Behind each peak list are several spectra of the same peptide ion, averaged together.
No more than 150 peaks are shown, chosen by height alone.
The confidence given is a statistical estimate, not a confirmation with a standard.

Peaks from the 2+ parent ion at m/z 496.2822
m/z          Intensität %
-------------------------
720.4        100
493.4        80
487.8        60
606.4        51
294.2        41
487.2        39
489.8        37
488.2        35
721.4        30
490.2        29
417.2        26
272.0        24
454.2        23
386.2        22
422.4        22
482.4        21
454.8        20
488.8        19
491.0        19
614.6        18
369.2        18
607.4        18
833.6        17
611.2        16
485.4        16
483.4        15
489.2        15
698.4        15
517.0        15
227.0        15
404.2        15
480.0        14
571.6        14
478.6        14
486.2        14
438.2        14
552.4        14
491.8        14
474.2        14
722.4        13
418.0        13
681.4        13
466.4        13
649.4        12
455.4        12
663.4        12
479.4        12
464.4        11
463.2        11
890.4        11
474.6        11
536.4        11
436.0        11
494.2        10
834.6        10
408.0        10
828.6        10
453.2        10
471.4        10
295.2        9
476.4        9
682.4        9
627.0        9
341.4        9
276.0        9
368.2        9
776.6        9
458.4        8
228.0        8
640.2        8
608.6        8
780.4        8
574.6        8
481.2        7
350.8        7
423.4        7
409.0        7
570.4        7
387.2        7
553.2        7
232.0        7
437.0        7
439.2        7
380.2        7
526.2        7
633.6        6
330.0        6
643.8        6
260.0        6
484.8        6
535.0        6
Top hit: TGLNIAQFK
Est. probability: 0.99
Modified residues: none; Elemental formula: C45H74N12O13; Calculated monoisotopic mass: 990.5498 Da; Share of listed intensity explained: 38%; Bonds covered: 7 of 8; Species: Danio rerio
Ion assignments:
294.2	y2
422.4	y3
493.4	y4
606.4	y5
720.4	y6
833.6	y7
890.4	y8
272.0	b3
386.2	b4
570.4	b6
698.4	b7
368.2	b4-H2O
369.2	b4-NH3
552.4	b6-H2O
681.4	b7-NH3
487.2	p-H2O++
387.2	b4 13C
423.4	y3 13C
494.2	y4 13C
607.4	y5 13C
721.4	y6 13C
834.6	y7 13C

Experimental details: The sample derives from Danio rerio. Note that fragmentation was by CID. Fragments were measured at unit resolution, so match them within 0.5 m/z.